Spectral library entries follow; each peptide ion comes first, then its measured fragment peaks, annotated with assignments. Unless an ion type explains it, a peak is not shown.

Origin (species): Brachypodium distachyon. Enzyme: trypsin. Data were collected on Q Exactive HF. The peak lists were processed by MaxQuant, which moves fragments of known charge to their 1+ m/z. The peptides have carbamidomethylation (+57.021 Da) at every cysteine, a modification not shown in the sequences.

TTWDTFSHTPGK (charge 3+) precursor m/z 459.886
110.072 [29%][Imm-H]  120.081 [44%][Imm-F]  129.102 [81%][y1-H2O]  130.086 [100%][y1-NH3]  147.113 [30%][y1]  159.092 [74%][Imm-W]  175.108 [39%][a2]  185.092 [7%][b2-H2O]  203.102 [27%][b2]  204.135 [14%][y2]
301.187 [43%][y3]  402.232 [20%][y4]  403.163 [7%][internal TWD]  626.325 [10%][y6]  773.393 [7%][y7]  874.438 [7%][y8]  989.466 [24%][y9]  1158.522 [8%][y10-NH3]
How sure: near certain, 99%

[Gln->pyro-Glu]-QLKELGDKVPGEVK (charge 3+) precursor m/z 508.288
129.102 [86%][y1-H2O]  130.087 [11%][y1-NH3]  147.113 [20%][y1]  197.129 [7%][a2]  228.169 [3%][y2-H2O]  246.181 [21%][y2]  284.123 [25%][internal PGE]  353.217 [3%][b3]  383.191 [21%][internal VPGE]  432.250 [6%][y4]
464.249 [5%][b4-H2O]  482.262 [15%][b4]  511.284 [5%][y5-H2O]  529.299 [100%][y5]  567.350 [3%][a5]  595.345 [9%][b5]  628.368 [5%][y6]  767.395 [17%][b7]  895.487 [8%][b8]  966.557 [6%][a9]
976.543 [5%][b9-H2O]  994.555 [8%][b9]
How sure: near certain, 99%

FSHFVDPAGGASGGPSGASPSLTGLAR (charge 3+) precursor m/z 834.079
110.072 [5%][Imm-H]  120.081 [2%][Imm-F]  157.097 [7%][internal PS-CO]  167.081 [3%][internal PS-H2O]  169.097 [3%][internal PA]  175.119 [10%][y1]  185.092 [7%][internal PS]  224.103 [4%][internal GPS-H2O]  229.129 [2%][y2-NH3]  242.113 [5%][internal GPS]
246.157 [8%][y2]  273.119 [2%][internal GGAS]  313.150 [3%][internal PSGA]  372.165 [13%][b3]  400.180 [5%][internal PSGAS]  416.261 [8%][y4]  441.210 [2%][internal PAGGAS]  451.259 [2%][y9 2+]  491.239 [2%][a4]  499.229 [7%][b10-H2O 2+]
517.310 [11%][y5]  519.235 [10%][b4]  543.752 [3%][b11 2+]  587.273 [3%][b12 2+]  618.306 [11%][b5]  630.395 [5%][y6]  635.841 [2%][y14 2+]  644.292 [2%][b14 2+]  715.315 [4%][b6-H2O]  717.427 [5%][y7]
733.329 [28%][b6]  800.364 [2%][b18 2+]  814.478 [100%][y8]  901.517 [57%][y9]  958.431 [3%][b9]  972.549 [21%][y10]  1015.463 [18%][b10]  1029.570 [35%][y11]  1086.498 [14%][b11]  1116.597 [7%][y12]
1173.526 [7%][b12]  1213.657 [46%][y13]  1230.544 [5%][b13]  1287.572 [21%][b14]  1327.692 [6%][y15]
How sure: near certain, 99%